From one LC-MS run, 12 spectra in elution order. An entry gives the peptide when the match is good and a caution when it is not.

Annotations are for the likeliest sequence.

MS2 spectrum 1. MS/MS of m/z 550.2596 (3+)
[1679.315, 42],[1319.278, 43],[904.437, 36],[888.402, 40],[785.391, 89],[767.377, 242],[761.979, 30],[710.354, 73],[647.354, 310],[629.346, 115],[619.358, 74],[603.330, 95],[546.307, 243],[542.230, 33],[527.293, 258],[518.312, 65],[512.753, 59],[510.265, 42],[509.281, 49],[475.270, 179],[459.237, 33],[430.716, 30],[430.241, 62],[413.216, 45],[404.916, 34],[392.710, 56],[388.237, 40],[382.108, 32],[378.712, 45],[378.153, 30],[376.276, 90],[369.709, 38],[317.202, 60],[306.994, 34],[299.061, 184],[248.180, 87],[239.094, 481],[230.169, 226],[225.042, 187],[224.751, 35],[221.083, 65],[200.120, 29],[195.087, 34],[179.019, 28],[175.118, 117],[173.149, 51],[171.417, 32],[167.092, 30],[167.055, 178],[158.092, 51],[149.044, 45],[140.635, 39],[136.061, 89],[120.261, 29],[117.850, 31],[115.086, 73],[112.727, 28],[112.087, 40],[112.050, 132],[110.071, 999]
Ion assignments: 175.118: y1 +R, 430.241: y4 +PGT, 527.293: y5 +P, 317.202: b1 +[TMT6plex]-S, 388.237: b2 +A, 475.270: b3 +S, 546.307: b4 +A, 647.354: b5 +T, 392.710: b6²⁺ +H, 158.092: y1-NH3, 413.216: y4-NH3, 509.281: y5-H2O, 510.265: y5-NH3, 710.354: y8-H3PO4, 767.377: y9-H3PO4, 904.437: y10-H3PO4, 629.346: b5-H2O, 512.753: b10-H3PO4²⁺, 518.312: a4, 619.358: a5, 167.092: int HG-CO, 195.087: int HG, 110.071: imm. H, 112.087: imm. R-NH3, 230.169: tag ion
Suggested sequence: [TMT6plex]-SASATHGGGS[Phospho]PPGTR (99%)
Order taken from the database: G7-S10, P12-T14

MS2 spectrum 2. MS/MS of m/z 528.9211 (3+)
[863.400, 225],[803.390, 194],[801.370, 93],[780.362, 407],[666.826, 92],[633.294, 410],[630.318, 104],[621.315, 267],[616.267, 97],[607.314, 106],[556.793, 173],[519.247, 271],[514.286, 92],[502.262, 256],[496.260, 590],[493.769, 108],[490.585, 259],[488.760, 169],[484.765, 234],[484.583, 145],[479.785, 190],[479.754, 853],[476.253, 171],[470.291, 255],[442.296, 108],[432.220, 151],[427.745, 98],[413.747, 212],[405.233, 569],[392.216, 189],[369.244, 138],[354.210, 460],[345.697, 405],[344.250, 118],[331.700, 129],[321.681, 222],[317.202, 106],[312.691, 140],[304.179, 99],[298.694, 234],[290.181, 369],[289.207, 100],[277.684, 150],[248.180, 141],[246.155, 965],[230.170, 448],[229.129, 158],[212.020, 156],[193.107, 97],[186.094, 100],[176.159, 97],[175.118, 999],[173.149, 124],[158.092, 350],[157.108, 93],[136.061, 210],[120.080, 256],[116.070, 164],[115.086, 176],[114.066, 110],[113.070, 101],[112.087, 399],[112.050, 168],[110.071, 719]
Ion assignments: 175.118: y1 +R, 246.155: y2 +A, 432.220: y4 +GE, 519.247: y5 +S, 633.294: y6 +N, 780.362: y7 +F, 312.691: b3²⁺ +[TMT6plex]-RTH, 157.108: y1-H2O, 158.092: y1-NH3, 229.129: y2-NH3, 616.267: y6-NH3, 863.400: y8-H3PO4, 470.291: b2-NH3, 304.179: b3-NH3²⁺, 354.210: b4-H3PO4²⁺, 427.745: b5-H3PO4²⁺, 484.765: b6-H3PO4²⁺, 556.793: b8-H3PO4²⁺, 621.315: b9-H3PO4²⁺, 496.260: prec-H3PO4³⁺, 110.071: imm. H, 112.087: imm. R-NH3, 120.080: imm. F, 230.170: tag ion
Suggested sequence: [TMT6plex]-RTHT[Phospho]FNSGEAR (99%)
Order taken from the database: R1-H3, G8-E9

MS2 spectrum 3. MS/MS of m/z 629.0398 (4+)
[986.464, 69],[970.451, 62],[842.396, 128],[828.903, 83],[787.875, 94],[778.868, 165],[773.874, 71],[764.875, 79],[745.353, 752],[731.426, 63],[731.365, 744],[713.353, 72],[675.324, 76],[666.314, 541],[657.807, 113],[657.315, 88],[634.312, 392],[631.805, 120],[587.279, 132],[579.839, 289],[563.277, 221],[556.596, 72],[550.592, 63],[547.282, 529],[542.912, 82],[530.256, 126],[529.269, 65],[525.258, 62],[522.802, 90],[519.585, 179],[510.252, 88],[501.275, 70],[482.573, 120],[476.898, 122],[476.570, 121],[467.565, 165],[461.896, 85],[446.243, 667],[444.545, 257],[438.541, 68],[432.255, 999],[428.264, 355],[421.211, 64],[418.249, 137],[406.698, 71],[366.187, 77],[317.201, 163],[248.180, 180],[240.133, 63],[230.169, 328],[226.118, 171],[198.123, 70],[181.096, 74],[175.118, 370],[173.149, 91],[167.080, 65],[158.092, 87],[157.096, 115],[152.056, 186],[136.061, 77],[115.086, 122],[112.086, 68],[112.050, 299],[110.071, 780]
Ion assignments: 175.118: y1 +R, 432.255: y4 +GSL, 547.282: y5 +N[Deamidated], 317.201: b1 +[TMT6plex]-S, 446.243: b2 +E, 745.353: b5 +PSD, 563.277: b8²⁺ +HSR, 631.805: b9²⁺ +H, 675.324: b10²⁺ +S, 787.875: b12²⁺ +PQ, 158.092: y1-NH3, 529.269: y5-H2O, 530.256: y5-NH3, 713.353: y7-H3PO4, 421.211: y8-H3PO4²⁺, 666.314: b10-H2O²⁺, 778.868: b12-H2O²⁺, 418.249: a2, 198.123: int PQ-CO, 226.118: int PQ, 110.071: imm. H, 112.086: imm. R-NH3, 230.169: tag ion
Suggested sequence: [TMT6plex]-SEPSDHSRHSPQQPS[Phospho]N[Deamidated]GSLR (90%)
Order taken from the database: P3-D5, H6-R8, P11-Q12, Q13-S15, G17-L19

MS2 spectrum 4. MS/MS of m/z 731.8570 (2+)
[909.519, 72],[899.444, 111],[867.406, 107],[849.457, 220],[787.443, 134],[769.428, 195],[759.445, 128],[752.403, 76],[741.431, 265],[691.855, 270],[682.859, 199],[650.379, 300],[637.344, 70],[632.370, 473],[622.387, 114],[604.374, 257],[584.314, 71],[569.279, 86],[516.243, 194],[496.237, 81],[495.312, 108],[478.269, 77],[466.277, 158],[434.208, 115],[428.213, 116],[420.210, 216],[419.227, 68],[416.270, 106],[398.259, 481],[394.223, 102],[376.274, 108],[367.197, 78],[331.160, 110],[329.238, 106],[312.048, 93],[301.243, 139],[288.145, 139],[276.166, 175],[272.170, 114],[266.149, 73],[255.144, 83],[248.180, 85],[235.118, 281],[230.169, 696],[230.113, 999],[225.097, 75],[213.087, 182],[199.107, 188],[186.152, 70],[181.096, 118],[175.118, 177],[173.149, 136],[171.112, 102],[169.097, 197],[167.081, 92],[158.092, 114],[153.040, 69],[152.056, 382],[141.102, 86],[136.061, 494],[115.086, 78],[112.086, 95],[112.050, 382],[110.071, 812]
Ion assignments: 230.113: y2 +PN, 331.160: y3 +T, 428.213: y4 +P, 329.238: b1 +[TMT6plex]-V, 496.237: b2 +S[Phospho], 867.406: b5 +PHH, 434.208: b5²⁺, 213.087: y2-NH3, 398.259: b2-H3PO4, 495.312: b3-H3PO4, 632.370: b4-H3PO4, 769.428: b5-H3PO4, 301.243: a1, 266.149: int PAP, 367.197: int PAPT, 110.071: imm. H, 230.169: tag ion
Suggested sequence: [TMT6plex]-VS[Phospho]PHHPAPTPN (98%)
Order taken from the database: P3-H5, P6-A7, P10-N11

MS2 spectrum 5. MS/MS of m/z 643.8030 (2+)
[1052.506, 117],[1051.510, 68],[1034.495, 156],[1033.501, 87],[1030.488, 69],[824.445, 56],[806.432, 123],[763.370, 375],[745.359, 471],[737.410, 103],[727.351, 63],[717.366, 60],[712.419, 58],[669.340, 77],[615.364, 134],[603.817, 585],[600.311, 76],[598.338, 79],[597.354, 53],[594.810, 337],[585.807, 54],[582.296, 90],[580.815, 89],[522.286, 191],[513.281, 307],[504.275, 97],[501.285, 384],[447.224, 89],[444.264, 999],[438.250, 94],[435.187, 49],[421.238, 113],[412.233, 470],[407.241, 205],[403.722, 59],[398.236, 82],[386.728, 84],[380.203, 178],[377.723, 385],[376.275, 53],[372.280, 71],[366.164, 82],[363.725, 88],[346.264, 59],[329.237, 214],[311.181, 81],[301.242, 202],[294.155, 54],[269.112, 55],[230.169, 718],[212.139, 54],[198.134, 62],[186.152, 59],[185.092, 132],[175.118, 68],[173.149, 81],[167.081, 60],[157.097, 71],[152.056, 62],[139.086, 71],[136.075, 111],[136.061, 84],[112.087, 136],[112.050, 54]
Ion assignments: 269.112: y2 +SY, 366.164: y3 +P, 329.237: b1 +[TMT6plex]-V, 444.264: b2 +D, 501.285: b3 +G, 598.338: b4 +P, 377.723: b5²⁺ +R, 435.187: y4-H3PO4, 745.359: y7-H3PO4, 737.410: b5-NH3, 412.233: b6-H3PO4²⁺, 504.275: b8-H3PO4²⁺, 301.242: a1, 594.810: prec-H3PO4²⁺, 157.097: int PS-CO, 167.081: int PS-H2O, 185.092: int PS, 311.181: int GPR, 112.087: imm. R-NH3, 136.075: imm. Y, 230.169: tag ion
Suggested sequence: [TMT6plex]-VDGPRS[Phospho]PSY (90%) or [TMT6plex]-VDGPRSPS[Phospho]Y (10%)
Order taken from the database: S8-Y9

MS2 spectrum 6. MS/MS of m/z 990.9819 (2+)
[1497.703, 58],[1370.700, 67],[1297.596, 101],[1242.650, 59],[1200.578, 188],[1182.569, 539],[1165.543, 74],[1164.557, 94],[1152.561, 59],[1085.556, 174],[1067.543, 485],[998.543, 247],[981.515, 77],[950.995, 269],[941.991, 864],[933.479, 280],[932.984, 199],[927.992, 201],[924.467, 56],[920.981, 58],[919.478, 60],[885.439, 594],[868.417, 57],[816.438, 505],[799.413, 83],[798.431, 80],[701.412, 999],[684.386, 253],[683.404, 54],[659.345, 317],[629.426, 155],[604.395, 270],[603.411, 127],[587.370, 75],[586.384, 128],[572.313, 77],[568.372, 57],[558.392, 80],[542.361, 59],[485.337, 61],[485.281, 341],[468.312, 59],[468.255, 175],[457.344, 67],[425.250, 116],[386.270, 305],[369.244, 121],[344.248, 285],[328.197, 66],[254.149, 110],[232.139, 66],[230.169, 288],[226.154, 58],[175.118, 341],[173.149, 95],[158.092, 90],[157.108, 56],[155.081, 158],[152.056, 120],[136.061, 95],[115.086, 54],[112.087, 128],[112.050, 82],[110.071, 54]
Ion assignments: 175.118: y1 +R, 232.139: y2 +G, 485.281: y5 +PGV, 572.313: y6 +S, 659.345: y7 +S, 885.439: y9 +PE, 1085.556: y11 +IS, 1200.578: y12 +D, 386.270: b1 +[TMT6plex]-R, 485.337: b2 +V, 157.108: y1-H2O, 158.092: y1-NH3, 468.255: y5-NH3, 868.417: y9-NH3, 1067.543: y11-H2O, 1182.569: y12-H2O, 1297.596: y13-H2O, 1497.703: y15-H3PO4, 468.312: b2-NH3, 568.372: b3-H3PO4, 683.404: b4-H3PO4, 798.431: b5-H3PO4, 998.543: b7-H3PO4, 457.344: a2, 941.991: prec-H3PO4²⁺, 155.081: int PG, 254.149: int PGV, 112.087: imm. R-NH3, 230.169: tag ion
Suggested sequence: [TMT6plex]-RVT[Phospho]N[Deamidated]DISPESSPGVGR (85%) or [TMT6plex]-RVTNDIS[Phospho]PESSPGVGR with an M+1 precursor (5%)
Order taken from the database: T3-N4, I6-S7, P8-E9, P12-V14

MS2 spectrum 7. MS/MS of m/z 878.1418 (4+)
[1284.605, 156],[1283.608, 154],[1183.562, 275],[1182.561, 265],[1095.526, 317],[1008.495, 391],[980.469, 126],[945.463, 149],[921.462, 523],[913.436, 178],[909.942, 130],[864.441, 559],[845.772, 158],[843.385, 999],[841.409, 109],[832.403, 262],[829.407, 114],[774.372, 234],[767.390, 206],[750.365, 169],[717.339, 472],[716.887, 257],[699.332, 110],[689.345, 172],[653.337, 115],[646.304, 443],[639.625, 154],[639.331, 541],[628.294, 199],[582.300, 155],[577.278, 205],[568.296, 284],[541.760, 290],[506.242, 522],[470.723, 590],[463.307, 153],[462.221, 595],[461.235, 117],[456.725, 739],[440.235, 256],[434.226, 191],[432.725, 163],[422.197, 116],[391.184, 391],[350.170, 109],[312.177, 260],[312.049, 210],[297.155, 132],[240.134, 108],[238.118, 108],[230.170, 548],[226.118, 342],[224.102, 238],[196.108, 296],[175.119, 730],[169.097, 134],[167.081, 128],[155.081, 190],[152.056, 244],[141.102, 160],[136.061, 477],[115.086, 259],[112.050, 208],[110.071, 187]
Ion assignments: 175.119: y1 +R, 312.177: y2 +H, 440.235: y3 +Q, 568.296: y4 +Q, 639.331: y5 +A, 767.390: y6 +Q, 864.441: y7 +P, 432.725: y7²⁺, 921.462: y8 +G, 1008.495: y9 +S, 1095.526: y10 +S, 1182.561: y11 +S, 1283.608: y12 +T, 461.235: b2 +[TMT6plex]-C[Carbamidomethyl]A, 750.365: y6-NH3, 226.118: int PGA, 240.134: int PAA, 297.155: int PQA, 110.071: imm. H, 230.170: tag ion, 1183.562: y11 iso1, 1284.605: y12 iso1
Suggested sequence: [TMT6plex]-C[Carbamidomethyl]APSAGS[Phospho]PAAAVGRES[Phospho]PGAAATSSSGPQAQQHR with an M+1 precursor (50%) or [TMT6plex]-C[Carbamidomethyl]APS[Phospho]AGS[Phospho]PAAAVGRESPGAAATSSSGPQAQQHR with an M+1 precursor (30%) or another sequence or form (20%)

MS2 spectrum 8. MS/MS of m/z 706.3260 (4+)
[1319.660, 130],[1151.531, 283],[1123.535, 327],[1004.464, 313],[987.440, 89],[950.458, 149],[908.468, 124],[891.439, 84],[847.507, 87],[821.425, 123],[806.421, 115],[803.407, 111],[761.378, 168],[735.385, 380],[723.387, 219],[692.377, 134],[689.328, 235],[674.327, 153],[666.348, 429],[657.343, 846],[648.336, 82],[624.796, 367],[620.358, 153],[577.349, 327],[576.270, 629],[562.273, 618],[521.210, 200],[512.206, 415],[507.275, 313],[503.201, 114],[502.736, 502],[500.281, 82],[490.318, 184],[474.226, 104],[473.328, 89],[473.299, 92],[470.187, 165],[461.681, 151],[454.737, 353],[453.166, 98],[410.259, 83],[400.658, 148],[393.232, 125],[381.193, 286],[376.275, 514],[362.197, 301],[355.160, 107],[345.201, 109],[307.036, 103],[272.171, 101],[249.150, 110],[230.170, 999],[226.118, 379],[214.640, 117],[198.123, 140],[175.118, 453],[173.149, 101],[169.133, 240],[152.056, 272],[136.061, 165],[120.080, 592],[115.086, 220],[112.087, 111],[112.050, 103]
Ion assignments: 175.118: y1 +R, 214.640: y3²⁺ +PR, 761.378: b4, 381.193: b4²⁺, 474.226: b6²⁺ +EG, 1004.464: b7 +G, 502.736: b7²⁺, 1151.531: b8 +F, 576.270: b8²⁺, 624.796: b9²⁺ +P, 674.327: b10²⁺ +V, 410.259: y3-H2O, 249.150: y4-H3PO4²⁺, 723.387: y6-H3PO4, 362.197: y6-H3PO4²⁺, 908.468: y8-H3PO4, 454.737: y8-H3PO4²⁺, 689.328: y12-H3PO4²⁺, 500.281: b2-NH3, 987.440: b7-NH3, 1123.535: a8, 355.160: int PQE, 470.187: int PQEN[Deamidated], 112.087: imm. R-NH3, 120.080: imm. F, 230.170: tag ion
Suggested sequence: [TMT6plex]-RMEDEGGFPVPQEN[Deamidated]GQPES[Phospho]PRR (85%) or another sequence or form (15%)
Order taken from the database: R1-D4, E5-G6, P11-S19, P20-R21

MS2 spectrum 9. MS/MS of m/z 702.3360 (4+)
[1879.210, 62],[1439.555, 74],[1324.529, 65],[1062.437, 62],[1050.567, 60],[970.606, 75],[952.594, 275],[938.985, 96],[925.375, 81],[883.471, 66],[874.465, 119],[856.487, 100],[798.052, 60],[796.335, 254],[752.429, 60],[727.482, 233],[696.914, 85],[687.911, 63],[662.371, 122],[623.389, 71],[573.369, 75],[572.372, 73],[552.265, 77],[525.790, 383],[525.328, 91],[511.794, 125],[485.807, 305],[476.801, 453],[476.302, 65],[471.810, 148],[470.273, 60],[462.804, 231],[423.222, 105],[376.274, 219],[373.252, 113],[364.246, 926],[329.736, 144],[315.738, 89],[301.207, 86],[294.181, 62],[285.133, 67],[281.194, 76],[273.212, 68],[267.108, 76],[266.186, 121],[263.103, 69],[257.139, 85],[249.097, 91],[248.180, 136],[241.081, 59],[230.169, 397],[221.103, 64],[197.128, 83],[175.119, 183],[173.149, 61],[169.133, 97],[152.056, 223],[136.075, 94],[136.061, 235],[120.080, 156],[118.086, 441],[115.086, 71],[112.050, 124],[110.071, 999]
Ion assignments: 118.086: y1 +V, 301.207: b1 +[TMT6plex]-A, 329.736: b2²⁺ +K[TMT6plex], 1050.567: b5 +S[Phospho]PQ, 525.790: b5²⁺, 727.482: b3-H3PO4, 364.246: b3-H3PO4²⁺, 952.594: b5-H3PO4, 476.801: b5-H3PO4²⁺, 525.328: b6-H3PO4²⁺, 623.389: b8-H3PO4²⁺, 687.911: b9-H3PO4²⁺, 752.429: b10-H3PO4²⁺, 874.465: b12-H3PO4²⁺, 938.985: b13-H3PO4²⁺, 273.212: a1, 169.133: int PV-CO, 197.128: int PV, 249.097: int EH-H2O, 257.139: int HF-CO, 263.103: int FD, 267.108: int EH, 285.133: int HF, 294.181: int PPV, 423.222: int PPVE, 552.265: int PPVEE, 110.071: imm. H, 120.080: imm. F, 230.169: tag ion
Suggested sequence: [TMT6plex]-AK[TMT6plex]S[Phospho]PQPPVEEEDEHFDDTVV (80%) or another sequence or form (20%)

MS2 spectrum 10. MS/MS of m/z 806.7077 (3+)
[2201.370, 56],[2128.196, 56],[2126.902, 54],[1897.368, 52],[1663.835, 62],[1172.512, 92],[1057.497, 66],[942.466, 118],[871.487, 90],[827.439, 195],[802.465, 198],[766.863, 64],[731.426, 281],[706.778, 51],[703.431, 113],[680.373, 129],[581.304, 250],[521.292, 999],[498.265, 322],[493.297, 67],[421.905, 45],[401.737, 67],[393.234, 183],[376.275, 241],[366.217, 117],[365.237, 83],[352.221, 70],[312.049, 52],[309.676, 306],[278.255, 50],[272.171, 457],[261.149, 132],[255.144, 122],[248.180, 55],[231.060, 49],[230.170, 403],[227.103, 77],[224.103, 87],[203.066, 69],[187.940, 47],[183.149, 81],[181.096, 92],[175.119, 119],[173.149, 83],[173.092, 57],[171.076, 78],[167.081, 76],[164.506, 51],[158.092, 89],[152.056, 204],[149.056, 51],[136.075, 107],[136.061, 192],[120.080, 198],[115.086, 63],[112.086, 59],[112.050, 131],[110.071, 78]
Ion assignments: 175.119: y1 +R, 272.171: y2 +P, 498.265: y4 +PE, 393.234: b1 +[TMT6plex]-Y, 521.292: b2 +Q, 731.426: b4 +PL, 802.465: b5 +A, 158.092: y1-NH3, 255.144: y2-NH3, 581.304: y5-H3PO4, 680.373: y6-H3PO4, 827.439: y7-H3PO4, 942.466: y8-H3PO4, 871.487: b6-H2O, 365.237: a1, 493.297: a2, 703.431: a4, 173.092: int TA, 203.066: int SD, 227.103: int PE, 112.086: imm. R-NH3, 120.080: imm. F, 136.075: imm. Y, 230.170: tag ion
Suggested sequence: [TMT6plex]-YQPLASTASDNDFVT[Phospho]PEPR with an M+1 precursor (99%)
Order taken from the database: P3-L4, S6-T15, P16-E17

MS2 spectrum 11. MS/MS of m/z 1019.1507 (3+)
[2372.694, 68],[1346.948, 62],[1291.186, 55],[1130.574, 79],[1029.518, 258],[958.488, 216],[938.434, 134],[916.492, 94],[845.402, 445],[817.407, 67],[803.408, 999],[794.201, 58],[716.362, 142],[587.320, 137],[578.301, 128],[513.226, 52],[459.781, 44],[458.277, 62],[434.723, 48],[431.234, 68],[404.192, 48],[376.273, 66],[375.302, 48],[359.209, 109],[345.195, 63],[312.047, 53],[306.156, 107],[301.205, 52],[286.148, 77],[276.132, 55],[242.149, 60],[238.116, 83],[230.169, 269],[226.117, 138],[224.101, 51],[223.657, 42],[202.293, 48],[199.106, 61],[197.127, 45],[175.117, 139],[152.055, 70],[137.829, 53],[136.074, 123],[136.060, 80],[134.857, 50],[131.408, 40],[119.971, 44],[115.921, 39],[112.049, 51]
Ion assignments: 175.117: y1 +R, 431.234: y3 +QQ, 578.301: y4 +F, 803.408: y6 +PQ, 916.492: y7 +I, 359.209: b1 +[TMT6plex]-E, 458.277: b2 +V, 587.320: b3 +E, 716.362: b4 +E, 845.402: b5 +E, 958.488: b6 +L, 1029.518: b7 +A, 1130.574: b8 +T, 286.148: y2-NH3, 817.407: a5, 199.106: int PT, 226.117: int PQ, 242.149: int QI, 276.132: int QF, 404.192: int QFQ, 513.226: int PTGEQ, 230.169: tag ion
Suggested sequence: [TMT6plex]-EVEEELATSGGQS[Phospho]PTGEQIPQFQQR with an M+1 precursor (60%) or [TMT6plex]-EVEEELATS[Phospho]GGQSPTGEQIPQFQQR with an M+1 precursor (20%) or [TMT6plex]-EVEEELATSGGQSPT[Phospho]GEQIPQFQQR with an M+1 precursor (15%)

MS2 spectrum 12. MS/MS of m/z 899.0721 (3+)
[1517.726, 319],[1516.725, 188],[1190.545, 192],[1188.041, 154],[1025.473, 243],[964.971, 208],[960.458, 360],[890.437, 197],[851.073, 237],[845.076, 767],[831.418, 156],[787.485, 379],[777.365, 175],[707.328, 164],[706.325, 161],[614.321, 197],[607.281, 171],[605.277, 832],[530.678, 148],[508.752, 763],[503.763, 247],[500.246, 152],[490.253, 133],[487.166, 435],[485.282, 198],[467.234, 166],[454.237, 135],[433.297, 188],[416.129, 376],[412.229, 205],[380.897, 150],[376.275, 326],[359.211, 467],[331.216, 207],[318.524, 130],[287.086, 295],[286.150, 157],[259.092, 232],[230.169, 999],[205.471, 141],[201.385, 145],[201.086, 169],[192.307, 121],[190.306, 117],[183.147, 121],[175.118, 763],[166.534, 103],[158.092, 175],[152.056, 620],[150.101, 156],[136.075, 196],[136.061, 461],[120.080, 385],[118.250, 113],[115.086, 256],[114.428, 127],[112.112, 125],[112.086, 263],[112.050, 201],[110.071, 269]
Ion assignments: 175.118: y1 +R, 359.211: b1 +[TMT6plex]-E, 490.253: b2 +M, 605.277: b3 +D, 706.325: b4 +T, 777.365: b5 +A, 467.234: b6²⁺ +R, 158.092: y1-NH3, 485.282: y4-CH4SO, 614.321: y5-CH4SO, 890.437: y7-CH4SO, 1516.725: y13-CH4SO, 508.752: b7-H3PO4²⁺, 331.216: a1, 112.086: imm. R-NH3, 120.080: imm. F, 230.169: tag ion, 707.328: b4 iso1, 1517.726: y13-CH4SO iso1
Suggested sequence: [TMT6plex]-EMDTART[Phospho]PLSEAEFEEIM[Oxidation]NR with an M+1 precursor (60%) or [TMT6plex]-EMDTART[Phospho]PLSEAEFEEIM[Oxidation]N[Deamidated]R (20%) or another sequence or form (20%)

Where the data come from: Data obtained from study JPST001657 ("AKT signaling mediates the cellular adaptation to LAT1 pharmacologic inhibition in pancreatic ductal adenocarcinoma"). Biological source: Homo sapiens. Proteins were subjected to digestion with trypsin. The experiment used Q Exactive as its mass spectrometer.